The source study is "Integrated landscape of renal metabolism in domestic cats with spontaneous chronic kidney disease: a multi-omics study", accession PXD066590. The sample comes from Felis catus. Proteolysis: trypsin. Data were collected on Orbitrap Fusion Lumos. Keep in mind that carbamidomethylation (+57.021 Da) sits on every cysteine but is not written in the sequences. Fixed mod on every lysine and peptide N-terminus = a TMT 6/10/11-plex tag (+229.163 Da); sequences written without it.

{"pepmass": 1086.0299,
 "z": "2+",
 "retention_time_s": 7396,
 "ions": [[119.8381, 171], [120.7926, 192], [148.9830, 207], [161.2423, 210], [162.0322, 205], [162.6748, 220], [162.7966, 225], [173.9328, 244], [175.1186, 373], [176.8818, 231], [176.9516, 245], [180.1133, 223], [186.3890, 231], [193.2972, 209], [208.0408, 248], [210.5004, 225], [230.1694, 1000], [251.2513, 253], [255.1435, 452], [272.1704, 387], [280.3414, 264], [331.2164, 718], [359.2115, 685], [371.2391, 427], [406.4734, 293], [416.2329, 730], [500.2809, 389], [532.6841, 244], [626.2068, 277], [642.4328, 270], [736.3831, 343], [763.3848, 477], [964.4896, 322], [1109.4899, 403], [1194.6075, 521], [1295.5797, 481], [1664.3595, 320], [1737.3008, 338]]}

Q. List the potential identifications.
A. EGPYSISVMYGEEEVPR
ID confidence: 0.99

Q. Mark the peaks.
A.
y1	175.12
y2	272.17
y3	371.24
y4	500.28
y9	1109.49
y11	1295.58
b1	359.21
b2	416.23
b5	763.38
y2-NH3	255.14
a1	331.22
intact tag	230.17

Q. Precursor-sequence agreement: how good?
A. Theory gives m/z 1086.0300; the error is then -0.1 ppm.